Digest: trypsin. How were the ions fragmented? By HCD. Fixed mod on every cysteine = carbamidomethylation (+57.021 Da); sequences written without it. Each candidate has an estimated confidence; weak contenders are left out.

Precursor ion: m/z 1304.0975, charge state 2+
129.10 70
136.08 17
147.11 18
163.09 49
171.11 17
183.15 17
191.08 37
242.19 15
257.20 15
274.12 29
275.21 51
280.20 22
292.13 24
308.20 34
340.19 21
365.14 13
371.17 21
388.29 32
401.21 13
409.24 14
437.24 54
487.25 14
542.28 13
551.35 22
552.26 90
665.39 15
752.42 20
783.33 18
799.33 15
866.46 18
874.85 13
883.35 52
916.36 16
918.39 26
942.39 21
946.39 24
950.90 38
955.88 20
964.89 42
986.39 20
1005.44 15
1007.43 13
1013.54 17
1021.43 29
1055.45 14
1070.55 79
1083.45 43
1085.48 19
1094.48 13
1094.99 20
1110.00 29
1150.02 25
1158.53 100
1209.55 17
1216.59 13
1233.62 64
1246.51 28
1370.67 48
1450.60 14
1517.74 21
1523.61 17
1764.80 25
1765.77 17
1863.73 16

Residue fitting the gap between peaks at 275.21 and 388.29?
Peak-to-peak difference 113.08; matches leucine or isoleucine (L/I), residue mass 113.08.

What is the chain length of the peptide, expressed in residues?
It contains 21 residues.

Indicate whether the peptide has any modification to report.
Yes, carbamylation on the N-terminus.

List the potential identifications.
  (carb)-FTPPLEDSCFHYGFNSNYLKK | almost certain

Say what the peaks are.
y1 at 147.11, y2 at 275.21, y3 at 388.29, y4 at 551.35, y5 at 665.39, y6 at 752.42, y7 at 866.46, y8 at 1013.54, y9 at 1070.55, y10 at 1233.62, y11 at 1370.67, y12 at 1517.74, y14 at 1764.80, y18(2+) at 1110.00, y19(2+) at 1158.53, b1 at 191.08, b2 at 292.13, y1-H2O at 129.10, y2-H2O at 257.20, y10-NH3 at 1216.59, y19-NH3(2+) at 1150.02, b2-H2O at 274.12, b3-H2O at 371.17, a1 at 163.09, LK internal at 242.19, PPL internal at 308.20, PLE internal at 340.19, SNY internal at 365.14, TPPL internal at 409.24, PPLE internal at 437.24, PPLED internal at 552.26, Y immonium at 136.08

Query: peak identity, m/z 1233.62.
That's y10 at m/z 1233.62, in other words the last 10 residues (YGFNSNYLKK), charge 1+.

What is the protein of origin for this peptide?
Epoxide hydrolase 1 (EPHX1, P07099), residues 72 to 92.

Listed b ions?
b1 and b2.

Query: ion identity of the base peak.
Ion y19(2+) is the peak at m/z 1158.53: the last 19 residues (PPLEDSCFHYGFNSNYLKK), charge 2+.